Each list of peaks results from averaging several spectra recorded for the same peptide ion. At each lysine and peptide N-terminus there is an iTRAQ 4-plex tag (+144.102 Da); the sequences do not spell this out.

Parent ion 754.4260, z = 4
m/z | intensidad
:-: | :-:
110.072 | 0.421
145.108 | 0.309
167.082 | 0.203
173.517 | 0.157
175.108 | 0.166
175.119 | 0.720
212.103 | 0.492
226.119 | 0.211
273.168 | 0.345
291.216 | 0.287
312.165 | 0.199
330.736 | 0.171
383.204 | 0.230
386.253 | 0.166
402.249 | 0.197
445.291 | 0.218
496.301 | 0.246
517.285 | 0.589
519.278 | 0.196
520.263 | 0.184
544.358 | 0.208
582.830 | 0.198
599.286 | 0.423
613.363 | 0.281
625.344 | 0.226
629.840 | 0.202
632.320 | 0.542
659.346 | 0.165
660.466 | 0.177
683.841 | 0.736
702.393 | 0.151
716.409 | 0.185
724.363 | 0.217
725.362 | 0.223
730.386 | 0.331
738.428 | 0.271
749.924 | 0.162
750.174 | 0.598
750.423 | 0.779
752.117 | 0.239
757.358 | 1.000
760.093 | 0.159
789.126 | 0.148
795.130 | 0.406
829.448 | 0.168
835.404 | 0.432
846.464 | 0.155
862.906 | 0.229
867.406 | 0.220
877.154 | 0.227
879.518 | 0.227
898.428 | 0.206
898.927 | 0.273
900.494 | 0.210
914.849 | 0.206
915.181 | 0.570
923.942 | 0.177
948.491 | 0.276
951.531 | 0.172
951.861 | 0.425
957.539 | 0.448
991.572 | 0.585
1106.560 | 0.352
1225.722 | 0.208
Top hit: QLMDEKPQFTALVSQKLEALHR
Assignment confidence: firm
PTMs: only the fixed ones | Molecular formula: C126[13C]9H224N35[15N]3O37S | Calculated monoisotopic mass: 3013.6748 Da | Intensity explained: 40% | Cleavages seen: 11 of 21
Ion assignments: y1 (175.119) | y4 (496.301) | y5 (625.344) | y6 (738.428) | y9 (1225.722) | y9^2 (613.363) | y16^2 (991.572) | y17^3 (752.117) | y18^3 (795.130) | y20^3 (877.154) | y21^3 (914.849) | b1 (273.168) | b2 (386.253) | b4 (632.320) | b8^2 (629.840) | prec-H2O^4 (749.924) | prec-NH3^4 (750.174) | imm H (110.072) | intact tag (145.108) | prec-NH3^4 iso1 (750.423) | y21^3 iso1 (915.181)

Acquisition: Source organism: Plasmodium falciparum. Fragmentation by HCD.